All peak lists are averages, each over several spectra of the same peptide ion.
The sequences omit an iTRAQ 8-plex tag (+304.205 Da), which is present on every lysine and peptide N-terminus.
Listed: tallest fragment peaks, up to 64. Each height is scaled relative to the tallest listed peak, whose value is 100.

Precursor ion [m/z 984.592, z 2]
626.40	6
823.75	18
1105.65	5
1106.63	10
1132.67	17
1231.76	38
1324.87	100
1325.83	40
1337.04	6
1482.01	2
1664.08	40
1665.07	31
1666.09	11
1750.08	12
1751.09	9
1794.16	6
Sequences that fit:
  KVEMLDGVTIVR (confidence 90%)
Formula: C73[13C]14H154N22[15N]2O24S
Monoisotopic mass: 1967.1699 Da
Cleavages seen: 4 of 11
Protein match: Large ribosomal subunit protein uL6z/uL6y (RPL9B, P49209)
Location: 128-139
Species: Arabidopsis thaliana
Fragment annotation: 626.40 is y6-H2O; 1132.67 is y10; 1231.76 is y11; 1324.87 is b6; 1325.83 is b6 isotope; 1794.16 is b11

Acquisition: The sample was obtained from Arabidopsis thaliana. Ion dissociation was performed by CID. Expect fragment mass errors of up to 0.5 m/z.